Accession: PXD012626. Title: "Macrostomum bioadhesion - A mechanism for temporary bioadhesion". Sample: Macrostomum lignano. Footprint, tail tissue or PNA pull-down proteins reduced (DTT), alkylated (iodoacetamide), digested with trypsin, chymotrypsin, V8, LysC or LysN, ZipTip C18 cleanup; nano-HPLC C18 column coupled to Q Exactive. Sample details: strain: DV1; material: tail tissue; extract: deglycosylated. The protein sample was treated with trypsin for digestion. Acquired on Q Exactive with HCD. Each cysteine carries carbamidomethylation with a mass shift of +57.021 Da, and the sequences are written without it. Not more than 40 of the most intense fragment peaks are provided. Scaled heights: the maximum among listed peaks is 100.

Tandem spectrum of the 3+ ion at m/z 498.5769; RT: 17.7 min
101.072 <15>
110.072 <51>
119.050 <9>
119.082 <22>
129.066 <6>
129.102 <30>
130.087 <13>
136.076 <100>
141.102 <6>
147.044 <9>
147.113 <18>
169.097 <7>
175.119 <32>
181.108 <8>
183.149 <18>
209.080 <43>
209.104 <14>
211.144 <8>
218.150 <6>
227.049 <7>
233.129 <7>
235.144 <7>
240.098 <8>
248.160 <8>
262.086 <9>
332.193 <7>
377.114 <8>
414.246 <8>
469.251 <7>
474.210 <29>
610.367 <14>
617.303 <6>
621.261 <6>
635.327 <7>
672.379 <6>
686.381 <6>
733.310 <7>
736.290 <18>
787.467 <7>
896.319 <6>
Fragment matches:
101.072  Imm-Q
110.072  Imm-H
129.102  y1-H2O
130.087  y1-NH3
136.076  Imm-Y
147.113  y1
218.150  y2
233.129  a2
332.193  y3
469.251  y4
617.303  y10++
Possible sequences:
#1 YPLEQHQEHNAK: 0.90
Modified residues: none; Formula: C65H96N20O21; Monoisotopic mass: 1492.7059 Da; Precursor mass error: +2.0 ppm; Share of listed intensity explained: 43%; Bonds covered: 5 of 11; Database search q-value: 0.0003